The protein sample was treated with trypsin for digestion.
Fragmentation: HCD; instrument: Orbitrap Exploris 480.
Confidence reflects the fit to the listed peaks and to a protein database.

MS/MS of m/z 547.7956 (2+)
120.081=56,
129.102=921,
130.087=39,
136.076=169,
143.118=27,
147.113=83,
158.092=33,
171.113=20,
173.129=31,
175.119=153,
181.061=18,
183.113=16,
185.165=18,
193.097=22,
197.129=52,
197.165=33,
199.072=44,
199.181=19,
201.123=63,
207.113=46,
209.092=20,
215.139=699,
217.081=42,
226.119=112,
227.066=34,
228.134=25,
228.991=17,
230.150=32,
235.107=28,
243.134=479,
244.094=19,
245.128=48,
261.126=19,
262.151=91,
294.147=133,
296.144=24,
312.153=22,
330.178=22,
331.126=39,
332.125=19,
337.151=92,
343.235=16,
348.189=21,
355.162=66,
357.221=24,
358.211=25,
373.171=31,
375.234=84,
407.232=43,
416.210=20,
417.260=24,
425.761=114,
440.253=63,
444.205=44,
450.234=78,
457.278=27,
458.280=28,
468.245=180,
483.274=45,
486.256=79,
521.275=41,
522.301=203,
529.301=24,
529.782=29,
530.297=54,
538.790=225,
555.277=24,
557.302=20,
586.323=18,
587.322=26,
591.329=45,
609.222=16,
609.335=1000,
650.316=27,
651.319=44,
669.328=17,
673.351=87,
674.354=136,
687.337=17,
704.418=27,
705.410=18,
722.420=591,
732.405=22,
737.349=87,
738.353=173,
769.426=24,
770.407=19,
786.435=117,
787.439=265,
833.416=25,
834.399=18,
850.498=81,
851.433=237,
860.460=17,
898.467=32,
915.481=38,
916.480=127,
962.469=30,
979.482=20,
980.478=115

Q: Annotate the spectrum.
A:
* 120.081 = imm(F)
* 158.092 = y1-NH3
* 175.119 = y1
* 217.081 = a2
* 227.066 = b2-H2O
* 245.128 = y2-NH3
* 262.151 = y2
* 330.178 = int. LSF-H2O
* 348.189 = int. LSF
* 355.162 = b3-H2O
* 357.221 = y3-H2O
* 358.211 = y3-NH3
* 373.171 = b3
* 375.234 = y3
* 425.761 = y7(2+)
* 468.245 = b4-H2O
* 483.274 = y8(2+)
* 486.256 = b4
* 522.301 = y4
* 538.790 = p-H2O(2+)
* 555.277 = b5-H2O
* 591.329 = y5-H2O
* 609.335 = y5
* 722.420 = y6

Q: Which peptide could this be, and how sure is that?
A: EDKLSFISR
Certainty: confident, 99%

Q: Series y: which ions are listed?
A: y1, y2, y3, y4, y5, y6, y7 and y8.

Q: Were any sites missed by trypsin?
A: 1, on the C-terminal side of K3.